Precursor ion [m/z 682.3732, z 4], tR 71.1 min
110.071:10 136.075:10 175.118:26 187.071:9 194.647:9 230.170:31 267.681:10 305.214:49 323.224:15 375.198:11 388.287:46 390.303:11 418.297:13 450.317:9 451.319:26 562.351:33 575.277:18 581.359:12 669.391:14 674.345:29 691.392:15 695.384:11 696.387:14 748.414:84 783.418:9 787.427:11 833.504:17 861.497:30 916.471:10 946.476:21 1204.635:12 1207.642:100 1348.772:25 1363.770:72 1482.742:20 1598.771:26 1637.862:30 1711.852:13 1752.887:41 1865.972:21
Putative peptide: (+304.21)-KEEGIIDSSDK(+304.21)EIVAEAER - 55% / K(+304.21)EEGIIDSSDK(+304.21)EIVAEAER - 45%
The site of the modification is ambiguous.
From protein: Eukaryotic translation initiation factor 5 (Eif5, P59325)
Precursor neutral mass: 2725.464 Da
Assignments, assuming the first:
* 175.118 = y(1)
* 305.214 = intact tag
* 375.198 = y(3)
* 562.351 = b(2)
* 575.277 = y(5)
* 674.345 = y(6)
* 691.392 = b(3)
* 748.414 = b(4)
* 787.427 = y(7)
* 833.504 = a(5)
* 861.497 = b(5)
* 916.471 = y(8)
* 1348.772 = y(9)
* 1637.862 = y(12)
* 1752.887 = y(13)
* 1865.972 = y(14)

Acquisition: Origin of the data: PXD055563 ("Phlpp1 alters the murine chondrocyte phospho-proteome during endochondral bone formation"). The sample material stems from Mus musculus. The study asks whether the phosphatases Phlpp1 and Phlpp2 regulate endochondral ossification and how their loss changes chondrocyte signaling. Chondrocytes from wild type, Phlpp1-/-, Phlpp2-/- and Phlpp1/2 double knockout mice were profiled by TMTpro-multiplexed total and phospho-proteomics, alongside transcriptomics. Experimental condition: material: chondrocytes; extract: total protein (unenriched); fraction: 11. The proteins underwent trypsin digestion. Mass spectrometer: Orbitrap Fusion Lumos.